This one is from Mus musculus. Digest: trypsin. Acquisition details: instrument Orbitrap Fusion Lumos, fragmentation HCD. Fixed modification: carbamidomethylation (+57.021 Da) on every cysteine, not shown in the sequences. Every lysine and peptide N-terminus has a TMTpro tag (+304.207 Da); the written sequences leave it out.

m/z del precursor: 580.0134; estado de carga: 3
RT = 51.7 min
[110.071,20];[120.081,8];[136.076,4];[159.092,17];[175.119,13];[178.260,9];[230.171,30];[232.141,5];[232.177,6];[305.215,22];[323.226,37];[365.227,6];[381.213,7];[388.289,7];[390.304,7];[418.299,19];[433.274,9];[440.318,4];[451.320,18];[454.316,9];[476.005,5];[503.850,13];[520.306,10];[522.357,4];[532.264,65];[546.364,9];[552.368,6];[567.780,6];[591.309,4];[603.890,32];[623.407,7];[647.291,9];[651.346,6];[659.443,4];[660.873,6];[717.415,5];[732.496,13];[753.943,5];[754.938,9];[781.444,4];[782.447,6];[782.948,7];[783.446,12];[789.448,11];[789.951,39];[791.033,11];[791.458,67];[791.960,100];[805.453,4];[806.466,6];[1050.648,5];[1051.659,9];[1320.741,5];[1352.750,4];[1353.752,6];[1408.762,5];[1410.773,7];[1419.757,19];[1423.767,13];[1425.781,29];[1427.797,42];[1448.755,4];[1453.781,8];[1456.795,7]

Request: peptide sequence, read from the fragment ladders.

Precursor at m/z 580.0134 and 3+, hence neutral mass 1737.018 Da.

y-ion series, C-terminus onward, starting at 19.018 (water plus a proton):
y1 175.119: +156.101 = R
y2 232.141: +57.022 = G
y4 532.264: +300.123 = a gap that fits H + Y, or N + W (order open)
y5 647.291: +115.027 = D
y(n) 1320.741: +673.450 = an open gap
Delta mass, final y ion to intact peptide (MH+): 417.28 = L/I with the terminal +304.21

Take a proton (1.007) as the start and read the b series from the N-terminus:
b1 418.299: +417.292 = L/I with the terminal +304.21
b2 546.364: +128.065 = Q
b3 659.443: +113.079 = L/I

Joining the ladders at b 659.443 and y 647.291: 432.30 = K(+304.21)

That gives LQLKD[300.123 Da]GR; these steps do not settle the rest. L stands for leucine or isoleucine, which have the same mass.

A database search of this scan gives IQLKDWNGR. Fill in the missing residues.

WN weighs 300.122, for the gap of 300.123.
The peptide's calculated mass is 1737.018 Da.

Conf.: very high, 99%
Identified fragments:
immonium W: 159.092
y1: 175.119
y2: 232.141
cleaved tag: 305.215
a1: 390.304
b1: 418.299
y4: 532.264
b2: 546.364
b5^2: 603.890
y5: 647.291
b3: 659.443
y8^2: 660.873
y8: 1320.741